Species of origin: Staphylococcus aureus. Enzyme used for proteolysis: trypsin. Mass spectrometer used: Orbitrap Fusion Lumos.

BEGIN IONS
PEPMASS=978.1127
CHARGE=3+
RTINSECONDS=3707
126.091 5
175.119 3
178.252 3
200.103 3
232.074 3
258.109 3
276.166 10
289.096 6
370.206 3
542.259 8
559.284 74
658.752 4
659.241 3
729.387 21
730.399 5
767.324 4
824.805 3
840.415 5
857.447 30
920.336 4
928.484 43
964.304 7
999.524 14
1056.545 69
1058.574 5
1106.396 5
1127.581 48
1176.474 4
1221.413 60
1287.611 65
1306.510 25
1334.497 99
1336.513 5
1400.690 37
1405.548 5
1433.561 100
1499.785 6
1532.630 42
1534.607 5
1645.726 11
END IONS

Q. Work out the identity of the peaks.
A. 126.091 is immonium K(ac)-NH3, 175.119 is y1, 200.103 is AQ internal, 232.074 is C(+57.02)A internal, 258.109 is b3, 276.166 is y2, 289.096 is C(+57.02)AG internal, 370.206 is AQK(+42.01) internal, 542.259 is y5-NH3, 559.284 is y5, 658.752 is b12-H2O++, 729.387 is y6, 840.415 is y7-NH3, 857.447 is y7, 928.484 is y8, 999.524 is y9, 1056.545 is y10, 1106.396 is b10, 1127.581 is y11, 1221.413 is b11, 1287.611 is y12, 1334.497 is b12, 1400.690 is y13, 1433.561 is b13, 1532.630 is b14, 1645.726 is b15

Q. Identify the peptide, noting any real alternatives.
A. AGEYSDC(+57.02)HDADLVVIC(+57.02)AGAAQK(+42.01)PGETR
ID confidence: 90%
Lower-ranked matches: none close

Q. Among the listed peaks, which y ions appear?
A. y1, y2, y5, y6, y7, y8, y9, y10, y11, y12 and y13.